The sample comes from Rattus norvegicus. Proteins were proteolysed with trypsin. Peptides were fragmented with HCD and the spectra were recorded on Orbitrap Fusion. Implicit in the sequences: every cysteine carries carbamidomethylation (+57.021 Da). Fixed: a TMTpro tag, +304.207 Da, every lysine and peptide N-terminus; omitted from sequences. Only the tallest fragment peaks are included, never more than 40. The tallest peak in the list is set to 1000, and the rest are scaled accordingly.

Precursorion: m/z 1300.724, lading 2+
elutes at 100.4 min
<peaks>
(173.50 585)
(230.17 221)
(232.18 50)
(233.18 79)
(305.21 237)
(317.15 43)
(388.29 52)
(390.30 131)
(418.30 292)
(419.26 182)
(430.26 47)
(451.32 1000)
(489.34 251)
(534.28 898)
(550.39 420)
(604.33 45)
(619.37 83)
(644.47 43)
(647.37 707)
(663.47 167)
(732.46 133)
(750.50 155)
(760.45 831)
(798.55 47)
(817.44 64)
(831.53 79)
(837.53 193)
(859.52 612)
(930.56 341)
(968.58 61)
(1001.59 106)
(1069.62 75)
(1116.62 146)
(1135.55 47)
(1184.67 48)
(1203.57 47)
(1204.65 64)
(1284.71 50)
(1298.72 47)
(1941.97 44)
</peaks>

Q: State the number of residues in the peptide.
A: Length: 19 residues.

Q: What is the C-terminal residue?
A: It is lysine (K).

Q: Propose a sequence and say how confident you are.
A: NDLLVAADSITNTMSSLVK
Confidence in the match: 99%

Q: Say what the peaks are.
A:
- 451.32: y1
- 550.39: y2
- 663.47: y3
- 750.50: y4
- 837.53: y5
- 968.58: y6
- 1069.62: y7
- 1284.71: y9
- 419.26: b1
- 534.28: b2
- 647.37: b3
- 760.45: b4
- 859.52: b5
- 930.56: b6
- 1001.59: b7
- 1116.62: b8
- 1298.72: b10-H2O
- 619.37: a3
- 732.46: a4
- 831.53: a5
- 317.15: TNT internal
- 305.21: intact tag

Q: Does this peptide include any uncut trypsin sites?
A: The peptide contains none.

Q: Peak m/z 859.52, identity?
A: Ion b5 is the peak at m/z 859.52: the first 5 residues (NDLLV), charge 1+.

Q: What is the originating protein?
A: Dystrobrevin beta (Dtnb, P84060), residues 579 to 597 (not unique: other genes encoding it, 2).

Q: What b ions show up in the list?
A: b1, b2, b3, b4, b5, b6, b7 and b8.